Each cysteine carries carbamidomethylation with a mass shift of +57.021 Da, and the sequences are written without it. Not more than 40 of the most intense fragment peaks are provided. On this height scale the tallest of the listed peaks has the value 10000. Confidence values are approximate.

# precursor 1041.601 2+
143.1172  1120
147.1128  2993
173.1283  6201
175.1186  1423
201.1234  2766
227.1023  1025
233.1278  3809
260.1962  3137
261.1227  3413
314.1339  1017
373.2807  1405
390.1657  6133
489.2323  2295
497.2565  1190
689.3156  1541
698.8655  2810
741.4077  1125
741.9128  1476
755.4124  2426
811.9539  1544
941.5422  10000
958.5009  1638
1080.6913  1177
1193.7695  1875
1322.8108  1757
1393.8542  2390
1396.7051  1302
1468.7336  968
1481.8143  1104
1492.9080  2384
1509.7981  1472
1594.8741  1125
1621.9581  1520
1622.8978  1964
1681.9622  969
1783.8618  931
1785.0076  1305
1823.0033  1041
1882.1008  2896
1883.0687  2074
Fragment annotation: y1 at 147.1128; a2 at 173.1283; b2 at 201.1234; PY-CO internal at 233.1278; y2 at 260.1962; PY internal at 261.1227; y3 at 373.2807; PYE internal at 390.1657; VPYE internal at 489.2323; PYEVAE internal at 689.3156; y17++ at 941.5422; y10 at 1080.6913; y11 at 1193.7695; y12 at 1322.8108; y13 at 1393.8542; y14 at 1492.9080; y15 at 1621.9581; y16 at 1785.0076; b17 at 1823.0033; y17 at 1882.1008
Sequence: TVPYEVAEIRPQVGGIIIK
Probability: 99%
Modified residues: none
Calculated mass: 2081.1885 Da
Share of listed intensity explained: 68%
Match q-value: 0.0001
Observed mass: 2081.187 Da

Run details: Sampled organism(s): Escherichia coli. Proteolytic enzyme: trypsin. These are HCD spectra acquired on Q Exactive.